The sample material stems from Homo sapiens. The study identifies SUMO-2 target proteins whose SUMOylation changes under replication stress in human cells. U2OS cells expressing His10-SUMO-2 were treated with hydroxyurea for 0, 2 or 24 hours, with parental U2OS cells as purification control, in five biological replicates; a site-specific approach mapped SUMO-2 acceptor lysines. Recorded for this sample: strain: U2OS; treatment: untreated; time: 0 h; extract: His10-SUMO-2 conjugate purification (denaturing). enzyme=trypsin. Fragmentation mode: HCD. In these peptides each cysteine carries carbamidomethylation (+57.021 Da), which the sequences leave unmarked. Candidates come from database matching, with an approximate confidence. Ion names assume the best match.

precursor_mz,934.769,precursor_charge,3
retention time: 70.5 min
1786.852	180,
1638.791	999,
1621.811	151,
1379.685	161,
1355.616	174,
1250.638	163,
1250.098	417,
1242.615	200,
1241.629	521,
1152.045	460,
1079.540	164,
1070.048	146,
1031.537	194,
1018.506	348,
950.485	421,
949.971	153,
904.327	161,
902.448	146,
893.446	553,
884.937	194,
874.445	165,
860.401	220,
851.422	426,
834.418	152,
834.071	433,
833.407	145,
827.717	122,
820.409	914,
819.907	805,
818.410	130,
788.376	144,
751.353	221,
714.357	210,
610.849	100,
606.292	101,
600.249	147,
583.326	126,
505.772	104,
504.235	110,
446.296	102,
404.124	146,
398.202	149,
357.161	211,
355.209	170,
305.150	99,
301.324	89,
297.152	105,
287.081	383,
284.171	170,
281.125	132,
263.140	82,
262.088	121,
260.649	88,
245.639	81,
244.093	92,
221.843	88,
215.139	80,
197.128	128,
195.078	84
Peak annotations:
mz,ion
284.171,y_2 +HK
355.209,y_3 +A
583.326,y_5 +EV
714.357,y_6 +M
851.422,y_7 +H
950.485,y_8 +V
1241.629,y_10 +YQ
1638.791,y_14
819.907,y_14(2+)
893.446,y_15(2+) +F
949.971,y_16(2+) +L
904.327,b_7
833.407,y_7-H2O
1621.811,y_14-NH3
884.937,y_15-NH3(2+)
287.081,b_2-H2O
197.128,int PV
244.093,int NE
263.140,int VY
357.161,int CPV
398.202,int PSNV
404.124,int CNE
600.249,int PVCNE
820.409,y_14(2+) M+1
834.418,y_7-H2O M+1
Best match: [+43.0058]-TCPVCNELFPSNVYQVHMEVAHK
Chance of being right: 0.90
Not ruled out: none
Molecular formula: C121H184N34O37S3
Cleavages seen: 10 of 22
From protein: Activity-dependent neuroprotector homeobox protein 2 (ADNP2, Q6IQ32)
Protein positions: 695-717
Organism: Homo sapiens
Observed mass: 2801.285 Da